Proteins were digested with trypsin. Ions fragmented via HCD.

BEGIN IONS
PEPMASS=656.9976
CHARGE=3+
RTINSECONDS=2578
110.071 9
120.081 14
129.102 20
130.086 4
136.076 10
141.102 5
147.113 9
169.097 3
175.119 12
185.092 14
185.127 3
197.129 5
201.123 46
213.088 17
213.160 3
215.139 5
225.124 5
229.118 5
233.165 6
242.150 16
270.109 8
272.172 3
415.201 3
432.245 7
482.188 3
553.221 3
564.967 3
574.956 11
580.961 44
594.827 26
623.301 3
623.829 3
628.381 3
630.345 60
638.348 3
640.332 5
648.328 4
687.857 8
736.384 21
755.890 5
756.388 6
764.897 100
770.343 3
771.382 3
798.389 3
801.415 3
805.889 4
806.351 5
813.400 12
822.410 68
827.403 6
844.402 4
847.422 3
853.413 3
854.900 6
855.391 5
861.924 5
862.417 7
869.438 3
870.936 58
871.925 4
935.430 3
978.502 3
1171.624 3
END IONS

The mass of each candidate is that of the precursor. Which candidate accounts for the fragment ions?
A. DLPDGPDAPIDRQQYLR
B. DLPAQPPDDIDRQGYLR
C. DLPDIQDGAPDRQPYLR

Best fit: A

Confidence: 0.99
Annotation:
764.897,y13 2+
822.410,y14 2+
630.345,y10 2+
870.936,y15 2+
201.123,a2
580.961,y15 3+
594.827,y9 2+
736.384,y12 2+
213.088,PD internal
185.092,PD-CO internal
813.400,y14-H2O 2+
175.119,y1
136.076,imm Y
270.109,PDG internal
687.857,y11 2+
432.245,y6 2+
862.417,y15-NH3 2+
756.388,y13-NH3 2+
861.924,y15-H2O 2+
229.118,b2
141.102,AP-CO internal
755.890,y13-H2O 2+
1171.624,y9-NH3
978.502,y7
482.188,PDGPD internal
553.221,PDGPDA internal
169.097,AP internal